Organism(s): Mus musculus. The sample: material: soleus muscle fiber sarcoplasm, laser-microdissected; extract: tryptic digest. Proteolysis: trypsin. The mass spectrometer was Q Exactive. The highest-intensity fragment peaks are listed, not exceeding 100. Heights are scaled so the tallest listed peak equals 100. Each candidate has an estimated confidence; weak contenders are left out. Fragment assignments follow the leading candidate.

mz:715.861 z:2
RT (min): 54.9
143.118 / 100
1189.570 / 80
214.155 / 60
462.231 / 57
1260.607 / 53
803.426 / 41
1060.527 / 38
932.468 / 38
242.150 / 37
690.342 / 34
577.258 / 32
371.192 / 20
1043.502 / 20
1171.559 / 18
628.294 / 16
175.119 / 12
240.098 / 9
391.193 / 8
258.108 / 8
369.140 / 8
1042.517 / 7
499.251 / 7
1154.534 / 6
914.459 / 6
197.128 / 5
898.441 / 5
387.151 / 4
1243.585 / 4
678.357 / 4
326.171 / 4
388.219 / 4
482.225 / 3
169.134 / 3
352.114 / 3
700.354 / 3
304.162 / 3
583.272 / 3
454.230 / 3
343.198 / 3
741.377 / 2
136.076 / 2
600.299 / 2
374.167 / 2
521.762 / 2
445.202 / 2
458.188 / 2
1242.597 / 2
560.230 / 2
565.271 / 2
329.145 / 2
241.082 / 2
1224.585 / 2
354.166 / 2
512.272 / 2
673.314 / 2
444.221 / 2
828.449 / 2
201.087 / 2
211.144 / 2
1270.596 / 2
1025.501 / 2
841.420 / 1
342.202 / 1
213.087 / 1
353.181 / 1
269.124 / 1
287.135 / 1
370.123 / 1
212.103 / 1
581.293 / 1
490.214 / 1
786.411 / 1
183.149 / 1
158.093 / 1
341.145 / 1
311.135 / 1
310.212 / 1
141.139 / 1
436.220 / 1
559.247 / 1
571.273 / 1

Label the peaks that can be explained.
175.119 (y1) | 304.162 (y2) | 391.193 (y3) | 462.231 (y4) | 577.258 (y5) | 690.342 (y6) | 803.426 (y7) | 932.468 (y8) | 1060.527 (y9) | 1189.570 (y10) | 1260.607 (y11) | 242.150 (b2) | 371.192 (b3) | 499.251 (b4) | 628.294 (b5) | 741.377 (b6) | 158.093 (y1-NH3) | 287.135 (y2-NH3) | 374.167 (y3-NH3) | 444.221 (y4-H2O) | 445.202 (y4-NH3) | 559.247 (y5-H2O) | 560.230 (y5-NH3) | 673.314 (y6-NH3) | 914.459 (y8-H2O) | 1042.517 (y9-H2O) | 1043.502 (y9-NH3) | 521.762 (y9-H2O++) | 1171.559 (y10-H2O) | 1242.597 (y11-H2O) | 1243.585 (y11-NH3) | 353.181 (b3-H2O) | 482.225 (b4-NH3) | 143.118 (a1) | 214.155 (a2) | 343.198 (a3) | 600.299 (a5) | 201.087 (internal AE) | 240.098 (internal EQ-H2O) | 258.108 (internal EQ) | 311.135 (internal AEQ-H2O) | 329.145 (internal AEQ) | 342.202 (internal LLD) | 369.140 (internal EQE-H2O) | 387.151 (internal EQE) | 458.188 (internal AEQE)

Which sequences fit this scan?
1) (cam)-IAEQELLDASER 85%